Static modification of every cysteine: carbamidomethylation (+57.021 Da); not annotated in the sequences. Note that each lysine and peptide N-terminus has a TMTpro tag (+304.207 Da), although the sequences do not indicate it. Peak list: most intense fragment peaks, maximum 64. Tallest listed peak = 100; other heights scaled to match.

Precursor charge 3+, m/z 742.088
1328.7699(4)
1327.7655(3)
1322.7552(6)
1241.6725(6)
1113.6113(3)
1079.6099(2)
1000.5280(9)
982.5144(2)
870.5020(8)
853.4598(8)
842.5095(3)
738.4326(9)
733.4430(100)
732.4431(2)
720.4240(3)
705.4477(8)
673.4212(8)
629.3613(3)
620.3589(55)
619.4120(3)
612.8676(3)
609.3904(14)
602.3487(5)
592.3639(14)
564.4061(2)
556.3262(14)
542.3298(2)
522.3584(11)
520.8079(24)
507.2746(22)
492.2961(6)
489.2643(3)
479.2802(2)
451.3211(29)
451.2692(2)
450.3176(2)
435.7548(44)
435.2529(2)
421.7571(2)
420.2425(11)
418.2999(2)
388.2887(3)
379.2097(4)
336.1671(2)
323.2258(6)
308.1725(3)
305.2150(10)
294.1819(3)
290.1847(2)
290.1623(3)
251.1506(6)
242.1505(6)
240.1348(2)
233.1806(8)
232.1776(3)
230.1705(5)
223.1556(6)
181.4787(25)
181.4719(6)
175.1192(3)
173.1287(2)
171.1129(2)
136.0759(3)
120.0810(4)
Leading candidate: DSIIHIGAIFDESAK (99%)
Elemental formula: C88[13C]14H164N20[15N]4O30 | Calculated monoisotopic mass: 2223.2396 Da | Share of listed intensity explained: 79% | Bond coverage: 14 of 14 | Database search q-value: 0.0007 | Observed mass: 2223.242 Da | Stretches of unproven order: none
Fragment annotation: {"120.0810": "imm F", "171.1129": "internal-IG", "223.1556": "internal-IH-28", "242.1505": "internal-IGA", "251.1506": "internal-IH", "305.2150": "whole tag", "308.1725": "internal-HIG", "379.2097": "internal-HIGA", "420.2425": "b1", "435.7548": "b5^2", "451.2692": "internal-SIIH", "451.3211": "y1", "479.2802": "a2", "489.2643": "b2-18", "492.2961": "b6^2", "507.2746": "b2", "520.8079": "b7^2", "522.3584": "y2", "556.3262": "b8^2", "592.3639": "a3", "602.3487": "b3-18", "609.3904": "y3", "612.8676": "b9^2", "620.3589": "b3", "705.4477": "a4", "720.4240": "y4-18", "733.4430": "b4", "738.4326": "y4", "842.5095": "a5", "853.4598": "y5", "870.5020": "b5", "982.5144": "y6-18", "1000.5280": "y6", "1113.6113": "y7", "1241.6725": "y9"}

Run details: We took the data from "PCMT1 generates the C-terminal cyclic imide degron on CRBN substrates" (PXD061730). The study covers Homo sapiens and Mus musculus. Conditions of this sample: run type: fraction series; material: hippocampus; tmt channels: wild type and Crbn knockout mice (4 each); fraction: 14. Protein digestion was performed with trypsin. Tandem mass spectra were obtained on Orbitrap Eclipse by means of HCD fragmentation.